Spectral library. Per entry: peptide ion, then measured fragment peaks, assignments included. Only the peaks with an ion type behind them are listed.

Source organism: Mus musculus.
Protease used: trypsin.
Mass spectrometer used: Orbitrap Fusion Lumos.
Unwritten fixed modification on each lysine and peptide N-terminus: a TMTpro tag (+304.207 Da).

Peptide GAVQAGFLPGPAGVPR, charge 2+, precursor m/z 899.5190
#1 255.14 → 0.192 y2-17
#2 272.17 → 0.352 y2
#3 305.21 → 0.309 whole tag
#4 362.23 → 0.406 b1
#5 380.19 → 0.189 PGPAG internal
#6 405.28 → 0.249 a2
#7 433.27 → 0.846 b2
#8 479.26 → 0.404 PGPAGV internal
#9 504.34 → 0.174 a3
#10 532.34 → 0.657 b3
#11 660.40 → 0.609 b4
#12 731.44 → 0.338 b5
#13 750.42 → 1.000 y8
#14 788.45 → 0.304 b6
#15 863.51 → 0.215 y9
#16 935.52 → 0.539 b7
#17 1048.61 → 0.514 b8
#18 1067.60 → 0.337 y11
#19 1138.63 → 0.303 y12
#20 1266.69 → 0.244 y13
P(correct): 99%

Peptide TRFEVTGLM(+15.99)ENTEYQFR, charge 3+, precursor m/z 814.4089
#1 136.08 → 0.469 imm. Y
#2 158.09 → 0.329 y1-17
#3 175.12 → 0.851 y1
#4 322.19 → 0.261 y2
#5 613.31 → 0.786 y4
#6 742.35 → 0.292 y5
#7 793.07 → 1.000 p-64^3
#8 821.45 → 0.260 b4-17
#9 843.40 → 0.432 y6
#10 957.44 → 0.585 y7
#11 1086.48 → 0.470 y8
#12 1095.61 → 0.264 b7
#13 1169.52 → 0.434 y9-64
#14 1180.70 → 0.693 a8
#15 1208.69 → 0.421 b8
#16 1339.62 → 0.345 y11-64
#17 1440.68 → 0.327 y12-64
P(correct): 99%

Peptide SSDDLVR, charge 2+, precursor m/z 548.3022
#1 158.09 → 0.110 y1-17
#2 175.12 → 0.969 y1
#3 257.16 → 0.160 y2-17
#4 274.19 → 0.070 y2
#5 305.21 → 0.201 whole tag
#6 370.24 → 0.056 y3-17
#7 387.27 → 0.960 y3
#8 392.25 → 0.085 b1
#9 485.27 → 0.045 y4-17
#10 502.30 → 0.710 y4
#11 594.30 → 0.272 b3
#12 704.36 → 0.055 y6
#13 709.33 → 1.000 b4
#14 794.42 → 0.048 a5
#15 822.41 → 0.444 b5
P(correct): 99%

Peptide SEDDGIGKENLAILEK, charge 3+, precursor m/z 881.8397
#1 305.21 → 0.695 whole tag
#2 451.32 → 1.000 y1
#3 580.36 → 0.618 y2
#4 636.32 → 0.269 b3
#5 693.45 → 0.701 y3
#6 751.34 → 0.692 b4
#7 806.53 → 0.380 y4
#8 808.36 → 0.302 b5
#9 877.57 → 0.350 y5
#10 893.46 → 0.194 a6
#11 921.45 → 0.243 b6
#12 990.66 → 0.199 y6
#13 1539.82 → 0.192 b9
#14 1653.86 → 0.311 b10
#15 1766.94 → 0.290 b11
#16 1837.98 → 0.363 b12
P(correct): 99%

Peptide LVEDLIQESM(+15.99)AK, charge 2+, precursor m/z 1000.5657
#1 305.21 → 0.426 whole tag
#2 390.30 → 0.300 a1
#3 418.30 → 0.956 b1
#4 451.32 → 0.698 y1
#5 517.37 → 0.466 b2
#6 522.36 → 0.363 y2
#7 605.39 → 0.163 y3-64
#8 646.41 → 0.285 b3
#9 692.42 → 0.293 y4-64
#10 756.42 → 0.184 y4
#11 761.43 → 1.000 b4
#12 821.47 → 0.217 y5-64
#13 874.52 → 0.650 b5
#14 885.46 → 0.140 y5
#15 949.52 → 0.289 y6-64
#16 968.56 → 0.156 p-64^2
#17 987.60 → 0.560 b6
#18 1013.52 → 0.159 y6
#19 1062.61 → 0.153 y7-64
#20 1115.66 → 0.291 b7
#21 1175.69 → 0.097 y8-64
#22 1244.70 → 0.230 b8
#23 1290.71 → 0.076 y9-64
#24 1331.73 → 0.112 b9
P(correct): 99%

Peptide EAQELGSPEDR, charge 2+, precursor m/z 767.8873
#1 175.12 → 1.000 y1
#2 290.14 → 0.513 y2
#3 305.21 → 0.183 whole tag
#4 434.25 → 0.337 b1
#5 499.21 → 0.237 y4-17
#6 505.29 → 0.120 b2
#7 516.24 → 0.197 y4
#8 633.35 → 0.212 b3
#9 762.39 → 0.229 b4
#10 773.38 → 0.152 y7
#11 875.48 → 0.168 b5
#12 932.49 → 0.096 b6
#13 1019.52 → 0.104 b7
#14 1101.52 → 0.184 y10
P(correct): 99%